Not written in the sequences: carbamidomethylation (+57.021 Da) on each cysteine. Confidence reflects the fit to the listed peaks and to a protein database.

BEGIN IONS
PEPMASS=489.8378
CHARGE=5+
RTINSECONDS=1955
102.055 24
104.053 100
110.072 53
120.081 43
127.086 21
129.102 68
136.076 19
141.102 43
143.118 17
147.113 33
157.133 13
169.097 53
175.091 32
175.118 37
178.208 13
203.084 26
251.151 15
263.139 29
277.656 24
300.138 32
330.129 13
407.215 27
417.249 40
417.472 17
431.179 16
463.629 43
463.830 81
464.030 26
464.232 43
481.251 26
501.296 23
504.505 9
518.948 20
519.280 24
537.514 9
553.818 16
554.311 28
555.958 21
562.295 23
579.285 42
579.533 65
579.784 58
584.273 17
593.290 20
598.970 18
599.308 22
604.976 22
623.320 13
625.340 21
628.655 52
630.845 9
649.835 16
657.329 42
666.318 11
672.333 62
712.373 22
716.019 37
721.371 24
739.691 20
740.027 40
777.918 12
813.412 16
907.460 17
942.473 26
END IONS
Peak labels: 102.055 = Imm-E, 104.053 = Imm-M, 110.072 = Imm-H, 141.102 = int(PA-CO), 169.097 = int(PA), 175.091 = int(AM-CO), 175.118 = y1+, 203.084 = int(AM), 251.151 = int(HL), 277.656 = y4++, 300.138 = b3+, 330.129 = int(AEE), 407.215 = y7++, 417.249 = y3+, 431.179 = b4+, 463.629 = y20^5, 463.830 = y20^5 iso1, 464.030 = y20^5 iso2, 464.232 = y20^5 iso3, 481.251 = y12+++, 518.948 = y13+++, 519.280 = y13+++ iso1, 554.311 = y4+, 584.273 = y10-H2O++, 593.290 = y10++, 604.976 = y15+++, 625.340 = y5+, 628.655 = y16+++, 657.329 = y11++, 672.333 = y17+++, 712.373 = y6+, 716.019 = y18+++, 721.371 = y12++, 739.691 = y19+++, 740.027 = y19+++ iso1, 777.918 = y13++, 813.412 = y7+, 942.473 = y16++
Best hit: MPAMMAEELKKEQDTSAHLER
P(correct): 0.99
Modified residues: none
Molecular formula: C101H169N29O35S3
Calculated mass: 2444.1498 Da
Intensity explained: 66%
Backbone bonds with an ion: 16 of 20
Precursor neutral mass: 2444.153 Da
Residues the ladder does not order: E12-D14, L19-E20

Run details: Sample details: run type: standard; material: synthetic tryptic peptide pool. Data were collected with HCD fragmentation on Orbitrap Fusion ETD. The sample consists of synthetic peptides.